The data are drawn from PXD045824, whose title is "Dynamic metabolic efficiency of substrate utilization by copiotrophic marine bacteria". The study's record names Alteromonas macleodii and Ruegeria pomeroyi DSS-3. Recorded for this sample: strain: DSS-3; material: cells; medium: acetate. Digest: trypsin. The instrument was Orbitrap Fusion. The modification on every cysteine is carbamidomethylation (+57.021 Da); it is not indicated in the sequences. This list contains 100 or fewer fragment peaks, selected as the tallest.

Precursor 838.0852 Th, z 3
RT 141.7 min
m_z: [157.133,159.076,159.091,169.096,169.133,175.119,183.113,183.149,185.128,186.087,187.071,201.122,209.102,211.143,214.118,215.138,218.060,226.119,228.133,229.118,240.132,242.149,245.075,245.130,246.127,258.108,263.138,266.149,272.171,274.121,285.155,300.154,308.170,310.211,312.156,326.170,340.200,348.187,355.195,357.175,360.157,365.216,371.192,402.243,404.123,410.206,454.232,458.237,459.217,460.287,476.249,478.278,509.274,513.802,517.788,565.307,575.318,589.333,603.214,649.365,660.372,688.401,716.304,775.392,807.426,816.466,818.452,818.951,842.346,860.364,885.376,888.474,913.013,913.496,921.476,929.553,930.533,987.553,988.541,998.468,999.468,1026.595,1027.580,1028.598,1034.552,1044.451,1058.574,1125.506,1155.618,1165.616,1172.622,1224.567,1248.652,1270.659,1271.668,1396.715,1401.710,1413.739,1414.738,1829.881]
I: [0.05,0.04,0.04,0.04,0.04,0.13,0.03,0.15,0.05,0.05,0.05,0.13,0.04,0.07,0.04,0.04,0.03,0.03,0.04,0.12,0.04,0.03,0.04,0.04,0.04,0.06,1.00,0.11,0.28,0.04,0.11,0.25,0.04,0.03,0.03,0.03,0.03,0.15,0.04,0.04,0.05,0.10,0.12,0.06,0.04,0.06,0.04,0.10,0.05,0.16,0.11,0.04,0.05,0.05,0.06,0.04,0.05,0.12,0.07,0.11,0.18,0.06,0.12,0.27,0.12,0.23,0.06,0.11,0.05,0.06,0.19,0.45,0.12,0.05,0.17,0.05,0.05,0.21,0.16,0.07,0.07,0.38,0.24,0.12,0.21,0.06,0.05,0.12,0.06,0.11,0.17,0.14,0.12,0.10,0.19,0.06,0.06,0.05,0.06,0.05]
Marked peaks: [(348.187, "y4"), (476.249, "y5"), (589.333, "y6"), (660.372, "y7"), (775.392, "y8"), (888.474, "y9"), (987.553, "y10"), (1058.574, "y11"), (1172.622, "y12"), (218.060, "b2"), (404.123, "b4"), (603.214, "b7"), (716.304, "b8"), (860.364, "b10"), (458.237, "y5-18"), (459.217, "y5-17"), (1155.618, "y12-17"), (842.346, "b10-18"), (242.149, "int(GAI)"), (258.108, "int(GEA)"), (285.155, "int(VNA)"), (300.154, "int(IDA)"), (355.195, "int(IGSP)")]
Candidates: {"GCGEAGAIGSPPSVVNAVIDALQSGGK isolated at M+1": "good, 90%"}
Mods: only the fixed ones | Calculated mass: 2510.2435 Da | Intensity explained: 27% | Bond coverage: 14 of 26 | Neutral mass: 2511.234 Da (M+1 peak) | Order not shown by the fragments: G1-C2, G3-E4, A5-A7, G9-S10, P11-V15, S24-K27